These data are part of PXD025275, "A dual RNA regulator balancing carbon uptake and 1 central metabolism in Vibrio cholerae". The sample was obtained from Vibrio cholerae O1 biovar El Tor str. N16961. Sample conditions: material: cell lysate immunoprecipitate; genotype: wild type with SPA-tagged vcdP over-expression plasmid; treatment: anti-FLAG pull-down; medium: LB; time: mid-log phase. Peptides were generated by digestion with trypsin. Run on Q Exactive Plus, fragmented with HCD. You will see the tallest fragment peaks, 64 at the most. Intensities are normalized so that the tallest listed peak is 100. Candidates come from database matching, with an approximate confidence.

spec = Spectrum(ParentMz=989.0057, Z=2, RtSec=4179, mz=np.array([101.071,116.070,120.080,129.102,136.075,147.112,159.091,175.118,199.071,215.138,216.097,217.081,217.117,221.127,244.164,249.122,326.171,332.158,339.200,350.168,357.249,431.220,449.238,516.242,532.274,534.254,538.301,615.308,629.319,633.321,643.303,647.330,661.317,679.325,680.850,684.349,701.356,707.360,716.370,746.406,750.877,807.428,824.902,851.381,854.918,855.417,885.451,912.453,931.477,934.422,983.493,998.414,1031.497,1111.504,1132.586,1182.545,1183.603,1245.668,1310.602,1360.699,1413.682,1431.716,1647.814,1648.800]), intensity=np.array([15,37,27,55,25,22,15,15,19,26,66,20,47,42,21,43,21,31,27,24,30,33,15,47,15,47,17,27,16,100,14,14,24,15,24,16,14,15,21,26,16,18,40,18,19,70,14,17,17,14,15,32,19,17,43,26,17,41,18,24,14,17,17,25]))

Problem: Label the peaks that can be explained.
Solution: 116.070 = y1 +P | 217.117 = y2 +T | 249.122 = b2 +TF | 350.168 = b3 +T | 449.238 = b4 +V | 679.325 = b6 +TE | 807.428 = b7 +K | 1132.586 = b10 +PEV | 1245.668 = b11 +I | 1360.699 = b12 +D | 680.850 = b12++ | 1431.716 = b13 +A | 716.370 = b13++ | 1647.814 = b15 +SE | 931.477 = b17++ +LT | 332.158 = b3-H2O | 532.274 = b5-H2O | 661.317 = b6-H2O | 707.360 = b13-H2O++ | 750.877 = b14-H2O++ | 221.127 = a2 | 326.171 = int PEV | 120.080 = imm. F

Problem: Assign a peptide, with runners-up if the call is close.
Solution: TFTVTEKPEVIDASELTP
Reliability: confident, 99%
Next best: none

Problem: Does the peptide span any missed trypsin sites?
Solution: There are none.

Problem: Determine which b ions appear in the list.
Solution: b2, b3, b4, b6, b7, b10, b11, b12, b13, b15 and b17.

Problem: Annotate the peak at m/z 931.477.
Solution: It is b17++ at m/z 931.477: the first 17 residues (TFTVTEKPEVIDASELT), charge 2+.

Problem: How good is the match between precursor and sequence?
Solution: With a calculated m/z of 989.0068, the error comes to -1.1 ppm.